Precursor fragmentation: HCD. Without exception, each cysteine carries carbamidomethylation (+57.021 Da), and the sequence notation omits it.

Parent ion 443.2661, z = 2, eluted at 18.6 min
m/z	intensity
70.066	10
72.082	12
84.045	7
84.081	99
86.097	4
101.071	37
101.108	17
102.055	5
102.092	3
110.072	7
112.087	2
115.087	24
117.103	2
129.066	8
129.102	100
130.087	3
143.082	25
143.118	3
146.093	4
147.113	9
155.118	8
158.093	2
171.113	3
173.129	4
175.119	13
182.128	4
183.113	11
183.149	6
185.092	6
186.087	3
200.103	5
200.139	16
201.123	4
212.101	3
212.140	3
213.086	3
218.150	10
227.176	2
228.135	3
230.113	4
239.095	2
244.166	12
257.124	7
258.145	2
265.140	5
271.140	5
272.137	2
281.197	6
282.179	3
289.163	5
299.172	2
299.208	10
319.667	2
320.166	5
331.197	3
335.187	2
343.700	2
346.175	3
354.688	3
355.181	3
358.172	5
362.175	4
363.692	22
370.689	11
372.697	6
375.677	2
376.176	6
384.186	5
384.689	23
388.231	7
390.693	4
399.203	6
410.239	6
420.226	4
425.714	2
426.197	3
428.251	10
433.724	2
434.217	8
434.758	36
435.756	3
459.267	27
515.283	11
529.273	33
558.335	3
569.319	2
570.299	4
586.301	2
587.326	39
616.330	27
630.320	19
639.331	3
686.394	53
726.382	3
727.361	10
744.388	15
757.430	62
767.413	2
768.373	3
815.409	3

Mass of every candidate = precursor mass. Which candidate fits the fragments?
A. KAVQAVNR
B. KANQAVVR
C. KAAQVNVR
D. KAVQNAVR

A fits best.

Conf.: 0.99
Marked peaks: [(72.082, "V immonium"), (84.045, "Q-NH3 immonium"), (84.081, "K-NH3 immonium"), (101.071, "Q immonium"), (101.108, "a1"), (112.087, "R-NH3 immonium"), (158.093, "y1-NH3"), (175.119, "y1"), (182.128, "b2-H2O"), (183.113, "b2-NH3"), (200.139, "b2"), (272.137, "y2-NH3"), (281.197, "b3-H2O"), (282.179, "b3-NH3"), (289.163, "y2"), (299.172, "internal AVQ"), (299.208, "b3"), (335.187, "y6-NH3²⁺"), (343.700, "y6²⁺"), (388.231, "y3"), (410.239, "b4-NH3"), (434.758, "parent-NH3²⁺"), (459.267, "y4"), (570.299, "y5-NH3"), (587.326, "y5"), (686.394, "y6"), (757.430, "y7")]